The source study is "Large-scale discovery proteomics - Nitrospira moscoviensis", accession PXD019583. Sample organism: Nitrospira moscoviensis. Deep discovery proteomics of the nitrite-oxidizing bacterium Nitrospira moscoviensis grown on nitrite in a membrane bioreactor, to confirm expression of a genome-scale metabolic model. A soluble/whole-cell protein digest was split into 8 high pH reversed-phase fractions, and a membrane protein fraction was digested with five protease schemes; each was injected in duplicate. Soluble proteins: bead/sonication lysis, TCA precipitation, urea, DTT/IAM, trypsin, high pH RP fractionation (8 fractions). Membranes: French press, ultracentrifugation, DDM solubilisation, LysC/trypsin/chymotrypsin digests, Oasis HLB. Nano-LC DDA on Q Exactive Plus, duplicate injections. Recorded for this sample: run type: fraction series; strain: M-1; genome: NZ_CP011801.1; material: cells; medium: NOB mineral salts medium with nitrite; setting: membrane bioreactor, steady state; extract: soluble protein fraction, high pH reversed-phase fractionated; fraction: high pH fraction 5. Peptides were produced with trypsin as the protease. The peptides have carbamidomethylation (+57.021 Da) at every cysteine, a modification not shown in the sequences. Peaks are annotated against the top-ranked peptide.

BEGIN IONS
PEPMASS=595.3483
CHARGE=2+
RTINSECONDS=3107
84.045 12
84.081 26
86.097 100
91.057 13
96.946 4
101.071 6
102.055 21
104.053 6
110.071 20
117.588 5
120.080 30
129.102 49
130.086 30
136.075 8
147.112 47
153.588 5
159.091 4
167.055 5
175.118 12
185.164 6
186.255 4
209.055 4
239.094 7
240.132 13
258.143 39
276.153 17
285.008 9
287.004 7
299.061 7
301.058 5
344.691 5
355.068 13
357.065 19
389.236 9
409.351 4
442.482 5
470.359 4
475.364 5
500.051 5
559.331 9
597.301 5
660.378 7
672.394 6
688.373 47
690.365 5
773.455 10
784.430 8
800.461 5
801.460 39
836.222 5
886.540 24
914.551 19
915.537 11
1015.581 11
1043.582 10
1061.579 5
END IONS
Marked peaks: Imm-E-H2O 84.05, Imm-K-NH3 84.08, Imm-L/I 86.10, Imm-E 102.06, Imm-F 120.08, y1-H2O 129.10, y1-NH3 130.09, y1 147.11, y2-H2O 258.14, y2 276.15, b6++ 344.69, y3 389.24, b5 559.33, a6 660.38, b6 688.37, b7-NH3 784.43, b7 801.46, a8 886.54, b8 914.55, y9-H2O 1015.58, b9 1043.58
Proposed peptide: RFVGVELLEK, very strong
Elemental formula: C55H92N14O15 | Theoretical neutral mass: 1188.6867 Da | Bond coverage: 5 of 9 | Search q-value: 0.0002 | Source protein: Aminomethyltransferase (gcvT, A0A0K2G6S5) | Location: 283-292 | Protein's organism: Nitrospira moscoviensis